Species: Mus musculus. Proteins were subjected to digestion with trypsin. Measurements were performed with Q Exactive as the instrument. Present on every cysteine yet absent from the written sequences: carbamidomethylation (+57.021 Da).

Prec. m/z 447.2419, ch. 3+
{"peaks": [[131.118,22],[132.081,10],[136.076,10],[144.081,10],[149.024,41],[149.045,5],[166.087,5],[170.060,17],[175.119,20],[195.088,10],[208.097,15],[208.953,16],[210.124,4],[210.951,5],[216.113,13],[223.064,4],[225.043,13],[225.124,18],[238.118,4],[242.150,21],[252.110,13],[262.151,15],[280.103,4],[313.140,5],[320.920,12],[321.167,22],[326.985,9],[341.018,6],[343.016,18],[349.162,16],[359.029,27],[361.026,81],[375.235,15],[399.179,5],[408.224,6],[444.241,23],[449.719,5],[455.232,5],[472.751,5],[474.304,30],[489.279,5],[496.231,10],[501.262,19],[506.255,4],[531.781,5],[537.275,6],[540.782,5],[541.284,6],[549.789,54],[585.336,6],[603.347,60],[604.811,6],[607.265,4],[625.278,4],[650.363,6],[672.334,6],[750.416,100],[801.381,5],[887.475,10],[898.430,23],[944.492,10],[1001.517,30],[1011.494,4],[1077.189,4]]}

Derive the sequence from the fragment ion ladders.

For precursor m/z 447.2419 and charge 3+: neutral mass 1338.704 Da.

y ladder as read from the C-terminus, with water plus a proton (19.018) as the base:
y1 175.119: +156.101 = R
y2 262.151: +87.032 = S
y3 375.235: +113.084 = L/I
y4 474.304: +99.069 = V
y5 603.347: +129.043 = E
y6 750.416: +147.069 = F
y7 887.475: +137.059 = H
y8 944.492: +57.017 = G
y9 1001.517: +57.025 = G
Subtracting the last y ion from MH+: 338.19 = a stretch of undetermined residues

The steps fix (338.19 Da)GGHFEVLSR, where a mass stands for residues that they leave open. L is written for L/I.

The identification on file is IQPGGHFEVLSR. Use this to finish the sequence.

- IQP: calculated 338.195, observed 338.19
Whole peptide: calculated 1338.704 Da, measured 1338.704.

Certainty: 99%
Labelled peaks:
- y1 +R, 175.119
- y2 +S, 262.151
- y3 +L, 375.235
- y4 +V, 474.304
- y5 +E, 603.347
- y6 +F, 750.416
- y7 +H, 887.475
- y7^2, 444.241
- y8 +G, 944.492
- y8^2, 472.751
- y9 +G, 1001.517
- y9^2, 501.262
- y10^2 +P, 549.789
- b2 +IQ, 242.150
- y5-H2O, 585.336
- y10-H2O^2, 540.782
- y11-H2O^2, 604.811
- b2-NH3, 225.124
- internal GH, 195.088
- internal GGH, 252.110
- internal PGGH, 349.162
- internal GGHF, 399.179
- internal PGGHF, 496.231
- internal PGGHFE, 625.278
- y10-H2O^2 isotope, 541.284